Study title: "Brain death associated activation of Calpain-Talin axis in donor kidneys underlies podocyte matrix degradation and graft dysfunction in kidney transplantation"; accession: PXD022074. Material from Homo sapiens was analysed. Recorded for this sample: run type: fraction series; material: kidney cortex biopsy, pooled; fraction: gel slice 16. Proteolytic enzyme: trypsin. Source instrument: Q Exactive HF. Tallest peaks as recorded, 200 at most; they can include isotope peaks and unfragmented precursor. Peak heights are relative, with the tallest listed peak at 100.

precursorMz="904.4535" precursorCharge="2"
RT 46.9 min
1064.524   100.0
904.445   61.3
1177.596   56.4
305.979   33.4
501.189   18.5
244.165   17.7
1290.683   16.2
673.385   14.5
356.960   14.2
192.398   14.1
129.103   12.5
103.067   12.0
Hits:
1. GSSTANLIFEDC(cam)RIPK [90%]
Mods: carbamidomethylation on C12; Error: -0.5 ppm; Explained intensity: 64%; Protein match: Short-chain specific acyl-CoA dehydrogenase, mitochondrial (ACADS, P16219); Position in protein: 235-250; Organism: Homo sapiens; Order not fixed by the main ion series: G1-N6, F9-D11, C12-I14, P15-K16
Assignments:
ion	m/z
y1-H2O	129.103
y2	244.165
b6-NH3	501.189
y5	673.385
y8	1064.524
y9	1177.596
y10	1290.683